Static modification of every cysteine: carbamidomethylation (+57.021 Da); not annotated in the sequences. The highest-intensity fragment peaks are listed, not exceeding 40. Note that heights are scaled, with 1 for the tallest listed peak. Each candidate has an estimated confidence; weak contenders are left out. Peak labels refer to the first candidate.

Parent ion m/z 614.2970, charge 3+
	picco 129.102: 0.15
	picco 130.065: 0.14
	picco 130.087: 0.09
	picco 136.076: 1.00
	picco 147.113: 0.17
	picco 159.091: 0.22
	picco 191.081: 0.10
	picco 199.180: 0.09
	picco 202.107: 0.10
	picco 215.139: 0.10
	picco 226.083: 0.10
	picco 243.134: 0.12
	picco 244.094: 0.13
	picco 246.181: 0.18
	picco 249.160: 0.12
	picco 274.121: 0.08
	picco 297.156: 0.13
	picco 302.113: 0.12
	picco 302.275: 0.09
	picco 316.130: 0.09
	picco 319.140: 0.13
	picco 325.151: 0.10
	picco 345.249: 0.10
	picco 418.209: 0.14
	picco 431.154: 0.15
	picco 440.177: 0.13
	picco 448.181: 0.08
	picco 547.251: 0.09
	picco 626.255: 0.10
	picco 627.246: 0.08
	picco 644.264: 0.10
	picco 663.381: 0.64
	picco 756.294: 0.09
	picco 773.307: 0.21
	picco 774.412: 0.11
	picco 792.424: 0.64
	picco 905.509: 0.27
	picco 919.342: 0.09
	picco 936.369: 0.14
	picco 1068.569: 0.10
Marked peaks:
mz,ion
147.113,y1 +K
246.181,y2 +V
345.249,y3 +V
663.381,y6 +GAW(+3.99)
792.424,y7 +E
905.509,y8 +L
1068.569,y9 +Y
244.094,b2 +EN
644.264,b5 +VDW
773.307,b6 +E
936.369,b7 +Y
129.102,y1-H2O
130.087,y1-NH3
774.412,y7-H2O
226.083,b2-H2O
325.151,b3-H2O
440.177,b4-H2O
626.255,b5-H2O
627.246,b5-NH3
919.342,b7-NH3
215.139,internal LE-CO
243.134,internal LE
302.113,internal DW
316.130,internal WE
319.140,internal GAW(+3.99)
418.209,internal GAW(+3.99)V
431.154,internal DWE
448.181,internal EGAW(+3.99)
136.076,imm Y
159.091,imm W
Suggested sequence: ENVDWEYLEGAW(+3.99)VVK (good)
Formula: C85H121N19O27 | Mass error: +0.7 ppm | Explained intensity: 85% | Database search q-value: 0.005 | Protein match: Adhesin domain-containing protein (Esi_0024_0144, D8LJ91) | Protein positions: 256-270 | Neutral mass: 1839.869 Da | Residues the ladder does not order: E1-N2, V3-W5, G10-W12

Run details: Taxonomy: Ectocarpus siliculosus. Experimental condition: strain: Ec32; material: histones from isolated nuclei; extract: acid-extracted histones, SDS-PAGE gel band, protease digest. enzyme=trypsin. Instrument used: Q Exactive HF-X. Fragmentation used: HCD.